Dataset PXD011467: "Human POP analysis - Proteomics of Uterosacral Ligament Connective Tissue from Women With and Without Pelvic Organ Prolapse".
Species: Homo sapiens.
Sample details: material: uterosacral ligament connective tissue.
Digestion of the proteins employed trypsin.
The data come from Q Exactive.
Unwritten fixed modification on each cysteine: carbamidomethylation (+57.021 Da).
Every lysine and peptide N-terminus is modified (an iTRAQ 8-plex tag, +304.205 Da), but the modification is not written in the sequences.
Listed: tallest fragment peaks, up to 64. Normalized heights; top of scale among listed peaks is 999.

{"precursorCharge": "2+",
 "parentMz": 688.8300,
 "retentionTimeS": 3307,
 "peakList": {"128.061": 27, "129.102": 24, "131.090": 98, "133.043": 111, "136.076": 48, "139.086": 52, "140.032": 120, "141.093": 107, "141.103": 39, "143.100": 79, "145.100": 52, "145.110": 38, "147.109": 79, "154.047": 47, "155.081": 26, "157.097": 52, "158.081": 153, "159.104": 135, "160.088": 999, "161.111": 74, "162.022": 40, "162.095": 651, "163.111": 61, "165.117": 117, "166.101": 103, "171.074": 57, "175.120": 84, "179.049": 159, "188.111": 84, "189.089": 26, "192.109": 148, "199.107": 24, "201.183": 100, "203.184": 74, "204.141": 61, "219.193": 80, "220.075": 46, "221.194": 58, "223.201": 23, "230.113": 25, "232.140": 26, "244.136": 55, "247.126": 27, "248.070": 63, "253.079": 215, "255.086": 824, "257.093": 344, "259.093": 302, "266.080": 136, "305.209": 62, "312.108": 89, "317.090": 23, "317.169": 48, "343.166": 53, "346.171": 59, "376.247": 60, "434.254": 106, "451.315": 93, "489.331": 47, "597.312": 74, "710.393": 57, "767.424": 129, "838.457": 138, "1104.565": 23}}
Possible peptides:
  EYLGAICSC: 0.90
Formula: C51[13C]7H93N14[15N]O19S2
Calculated monoisotopic mass: 1375.6419 Da
Mass error: +2.6 ppm
Intensity explained: 14%
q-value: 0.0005
Organism: Homo sapiens
Observed mass: 1375.645 Da
Order not shown by the fragments: I6-C7
Ion assignments: 133.043: Imm-C(cam), 136.076: Imm-Y, 179.049: y1, 248.070: y2-H2O, 266.080: y2, 434.254: b1, 597.312: b2, 710.393: b3, 767.424: b4, 838.457: b5